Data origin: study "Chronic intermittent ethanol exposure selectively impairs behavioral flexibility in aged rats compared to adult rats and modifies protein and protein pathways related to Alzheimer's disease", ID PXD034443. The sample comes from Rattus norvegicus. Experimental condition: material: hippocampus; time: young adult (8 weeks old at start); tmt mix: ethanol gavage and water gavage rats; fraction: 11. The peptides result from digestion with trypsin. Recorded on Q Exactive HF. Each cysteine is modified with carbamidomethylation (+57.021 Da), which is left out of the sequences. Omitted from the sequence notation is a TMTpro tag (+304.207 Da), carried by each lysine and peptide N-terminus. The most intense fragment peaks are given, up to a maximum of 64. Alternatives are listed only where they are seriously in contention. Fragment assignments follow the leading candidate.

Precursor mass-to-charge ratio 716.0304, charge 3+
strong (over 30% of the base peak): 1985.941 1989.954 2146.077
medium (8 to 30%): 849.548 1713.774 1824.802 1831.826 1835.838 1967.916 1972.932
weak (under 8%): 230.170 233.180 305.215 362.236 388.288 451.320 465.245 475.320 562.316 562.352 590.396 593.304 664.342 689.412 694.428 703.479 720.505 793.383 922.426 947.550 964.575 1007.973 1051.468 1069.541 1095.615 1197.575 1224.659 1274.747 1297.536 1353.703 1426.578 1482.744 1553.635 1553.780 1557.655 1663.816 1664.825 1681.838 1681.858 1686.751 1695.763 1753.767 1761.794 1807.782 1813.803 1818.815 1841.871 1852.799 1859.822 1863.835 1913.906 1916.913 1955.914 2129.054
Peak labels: 305.22 = intact tag; 451.32 = y(1); 465.25 = b(1); 590.40 = y(2)-NH3; 593.30 = b(2); 664.34 = b(3); 703.48 = y(3)-NH3; 720.51 = y(3); 793.38 = b(4); 849.55 = y(4); 922.43 = b(5); 947.55 = y(5)-NH3; 964.58 = y(5); 1051.47 = b(6); 1095.62 = y(6); 1224.66 = y(7); 1297.54 = b(8); 1353.70 = y(8); 1426.58 = b(9); 1482.74 = y(9); 1553.78 = y(10); 1663.82 = y(11)-H2O; 1664.83 = y(11)-NH3; 1681.84 = y(11); 1695.76 = b(11); 2146.08 = p
Top candidate: CQAEEEMDEIRK, high
Chemical formula: C76[13C]14H150N20[15N]4O31S2
Monoisotopic mass: 2145.0691 Da
Error: +0.1 ppm
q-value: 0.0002
Protein match: peptidylprolyl isomerase (Fkbp15, A0A8I6A7U0)
Location: 755-766
Observed mass: 2145.069 Da